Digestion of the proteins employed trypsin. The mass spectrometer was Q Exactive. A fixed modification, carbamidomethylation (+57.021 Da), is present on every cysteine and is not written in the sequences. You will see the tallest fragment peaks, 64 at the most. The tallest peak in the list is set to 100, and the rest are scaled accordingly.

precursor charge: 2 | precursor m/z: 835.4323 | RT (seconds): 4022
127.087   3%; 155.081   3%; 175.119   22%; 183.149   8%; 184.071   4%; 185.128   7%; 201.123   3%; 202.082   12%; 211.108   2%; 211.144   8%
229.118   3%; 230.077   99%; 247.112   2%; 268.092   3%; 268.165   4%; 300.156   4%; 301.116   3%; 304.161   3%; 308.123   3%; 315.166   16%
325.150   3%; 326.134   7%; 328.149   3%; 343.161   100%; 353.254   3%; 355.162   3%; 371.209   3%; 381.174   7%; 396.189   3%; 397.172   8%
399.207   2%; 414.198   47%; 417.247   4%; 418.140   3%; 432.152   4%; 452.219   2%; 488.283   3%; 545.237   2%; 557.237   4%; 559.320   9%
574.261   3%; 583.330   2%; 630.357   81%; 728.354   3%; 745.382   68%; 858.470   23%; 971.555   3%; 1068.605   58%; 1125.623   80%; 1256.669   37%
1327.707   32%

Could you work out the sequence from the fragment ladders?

Neutral mass 1668.850 Da (precursor m/z 835.4323, 2+).

In the y series, reading runs from the C-terminus and begins at water plus a proton (19.018):
y1 175.119: +156.101 = R
y2 304.161: +129.042 = E
y3 417.247: +113.086 = L/I
y4 488.283: +71.036 = A
y5 559.320: +71.037 = A
y6 630.357: +71.037 = A
y7 745.382: +115.025 = a mass that would fit D
y8 858.470: +113.088 = L/I
y9 971.555: +113.085 = L/I
y10 1068.605: +97.050 = P
y11 1125.623: +57.018 = G
y12 1256.669: +131.046 = M
y13 1327.707: +71.038 = A
MH+ minus the last y ion: 342.15 = unidentified residues

Here is the b series, read from the N-terminus and starting from a proton (1.007):
b2 230.077: +229.070 = a gap, perhaps D + N
b3 343.161: +113.084 = L/I
b4 414.198: +71.037 = A
b5 545.237: +131.039 = M

Putting the steps together: [229.070]LAMGPLL[115.025]AAALER. This is not a full sequence. L = Leu or Ile.

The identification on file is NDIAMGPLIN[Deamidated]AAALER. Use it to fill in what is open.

229.070 = ND (calculated 229.070)
115.025 = N[Deamidated] (calculated 115.027)
Whole peptide: calculated 1668.851 Da, measured 1668.850.

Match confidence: 99%
Identified fragments: int(GP-28) at 127.087, int(GP) at 155.081, y1 at 175.119, int(PL-28) at 183.149, int(IA) at 185.128, int(DI-28) at 201.123, a2 at 202.082, int(PL) at 211.144, int(DI) at 229.118, b2 at 230.077, int(GPL) at 268.165, int(DIA) at 300.156, y2 at 304.161, a3 at 315.166, b3-18 at 325.150, b3-17 at 326.134, b3 at 343.161, b4-18 at 396.189, b4-17 at 397.172, int(MGPL) at 399.207, b4 at 414.198, y3 at 417.247, y4 at 488.283, b5 at 545.237, y5 at 559.320, y6 at 630.357, y7-17 at 728.354, y7 at 745.382, y8 at 858.470, y9 at 971.555, y10 at 1068.605, y11 at 1125.623, y12 at 1256.669, y13 at 1327.707